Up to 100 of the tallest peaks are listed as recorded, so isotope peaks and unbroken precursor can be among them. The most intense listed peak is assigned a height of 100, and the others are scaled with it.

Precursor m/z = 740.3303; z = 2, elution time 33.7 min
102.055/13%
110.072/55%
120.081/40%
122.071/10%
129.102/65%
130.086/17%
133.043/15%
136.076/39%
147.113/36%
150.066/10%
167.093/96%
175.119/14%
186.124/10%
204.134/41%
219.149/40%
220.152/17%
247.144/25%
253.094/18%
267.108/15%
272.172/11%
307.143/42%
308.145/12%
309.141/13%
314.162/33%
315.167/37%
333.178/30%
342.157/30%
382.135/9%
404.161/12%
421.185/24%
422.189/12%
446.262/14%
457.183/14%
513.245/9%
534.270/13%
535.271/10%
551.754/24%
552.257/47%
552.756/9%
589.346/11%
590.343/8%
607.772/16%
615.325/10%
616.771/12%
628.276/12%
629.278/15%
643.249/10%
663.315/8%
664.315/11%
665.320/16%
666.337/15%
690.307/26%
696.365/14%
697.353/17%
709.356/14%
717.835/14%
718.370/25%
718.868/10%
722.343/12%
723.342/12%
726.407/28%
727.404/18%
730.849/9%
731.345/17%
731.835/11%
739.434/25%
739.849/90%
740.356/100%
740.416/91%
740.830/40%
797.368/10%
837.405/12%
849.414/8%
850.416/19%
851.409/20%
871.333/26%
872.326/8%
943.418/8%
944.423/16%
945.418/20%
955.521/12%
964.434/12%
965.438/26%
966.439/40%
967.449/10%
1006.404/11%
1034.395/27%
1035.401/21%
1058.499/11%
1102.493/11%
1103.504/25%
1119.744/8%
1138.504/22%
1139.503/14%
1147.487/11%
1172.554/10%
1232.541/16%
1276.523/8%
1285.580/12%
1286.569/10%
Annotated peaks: [(147.113, "y1"), (204.134, "y2"), (333.178, "y3"), (446.262, "y4"), (666.337, "y6"), (837.405, "y8"), (1138.504, "y11"), (1285.580, "y12"), (342.157, "b2"), (457.183, "b3"), (643.249, "b5"), (871.333, "b8"), (1034.395, "b9"), (1147.487, "b10"), (1276.523, "b11"), (129.102, "y1-H2O"), (130.086, "y1-NH3"), (186.124, "y2-H2O"), (315.167, "y3-H2O"), (167.093, "a1"), (314.162, "a2"), (1006.404, "a9"), (102.055, "immonium E"), (110.072, "immonium H"), (120.081, "immonium F"), (136.076, "immonium Y"), (1035.401, "b9+i"), (1139.503, "y11+i")]
Assignment: (cam)-HFDADGNGYIEGK [low, 50%]; or H(cam)FDADGNGYIEGK [low, 40%]
Localization is not certain.
Neutral mass: 1478.646 Da

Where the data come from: The sample was prepared from Homo sapiens. Experimental condition: material: medulla oblongata; clinical group: normal. The proteins had been digested by trypsin. Acquisition details: instrument Q Exactive HF, fragmentation HCD.